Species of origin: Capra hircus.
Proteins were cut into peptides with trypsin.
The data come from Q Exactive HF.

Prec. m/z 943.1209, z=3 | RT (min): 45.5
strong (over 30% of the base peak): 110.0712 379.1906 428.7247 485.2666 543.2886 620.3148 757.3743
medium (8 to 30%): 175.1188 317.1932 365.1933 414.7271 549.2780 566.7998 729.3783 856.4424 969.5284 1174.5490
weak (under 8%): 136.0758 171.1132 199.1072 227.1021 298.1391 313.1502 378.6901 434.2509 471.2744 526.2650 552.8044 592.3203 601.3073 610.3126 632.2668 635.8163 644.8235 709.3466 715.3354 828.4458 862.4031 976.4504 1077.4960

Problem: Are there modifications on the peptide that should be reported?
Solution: Yes. Modification list: an iTRAQ 8-plex tag on the N-terminus.

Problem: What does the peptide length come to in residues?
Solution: The peptide has 23 residues.

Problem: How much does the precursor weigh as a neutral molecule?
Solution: (m/z − 1.00728) × 3 = 2826.341 Da.

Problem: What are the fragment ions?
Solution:
110.0712	Imm-H
136.0758	Imm-Y
171.1132	internal-PT-CO
175.1188	y_1
199.1072	internal-PT
227.1021	internal-PE
298.1391	internal-PEA
313.1502	internal-PTN
317.1932	y_3
379.1906	b_4++
428.7247	b_5++
434.2509	b_1
485.2666	b_6++
526.2650	y_5-NH3
543.2886	y_5
549.2780	b_2
566.7998	b_7++
592.3203	a_3
601.3073	b_8-H2O++
610.3126	b_8++
620.3148	b_3
632.2668	internal-PTNFGD
644.8235	b_9-H2O++
709.3466	b_10-H2O++
715.3354	y_7
729.3783	a_4
757.3743	b_4
828.4458	a_5
856.4424	b_5
862.4031	y_8
969.5284	b_6
976.4504	y_9
1077.4960	y_10
1174.5490	y_11

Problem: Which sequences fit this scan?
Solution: (itraq8)-EDAHVLYSSEAFPTNFGDPEAAR
Estimated probability: 0.99
Also possible: none in contention

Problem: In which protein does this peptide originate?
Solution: Serpin domain-containing protein (LOC102175387, A0A452F854), residues 151 to 173.